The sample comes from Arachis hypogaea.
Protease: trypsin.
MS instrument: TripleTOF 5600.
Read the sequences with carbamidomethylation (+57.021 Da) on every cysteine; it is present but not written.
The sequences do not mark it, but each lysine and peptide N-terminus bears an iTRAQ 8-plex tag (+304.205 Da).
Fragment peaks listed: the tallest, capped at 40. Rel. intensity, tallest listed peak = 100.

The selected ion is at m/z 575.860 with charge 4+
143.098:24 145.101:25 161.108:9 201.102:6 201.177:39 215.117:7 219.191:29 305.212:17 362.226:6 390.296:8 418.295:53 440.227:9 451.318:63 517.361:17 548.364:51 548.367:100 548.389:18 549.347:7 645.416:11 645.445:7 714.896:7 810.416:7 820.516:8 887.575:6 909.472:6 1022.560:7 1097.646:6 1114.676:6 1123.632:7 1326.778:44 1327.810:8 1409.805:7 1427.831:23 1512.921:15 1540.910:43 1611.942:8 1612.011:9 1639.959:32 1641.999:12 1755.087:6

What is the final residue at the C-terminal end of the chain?
That is lysine (K).

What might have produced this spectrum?
1) IVQIEARPN(deam)TLVLPK (0.95)

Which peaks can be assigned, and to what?
305.212: cleaved tag
390.296: a1+
418.295: b1+
451.318: y1+
517.361: b2+
548.367: y2+
645.416: b3+
1097.646: b7-NH3+
1114.676: b7+
1326.778: b9+
1409.805: b10-H2O+
1427.831: b10+
1540.910: b11+
1639.959: b12+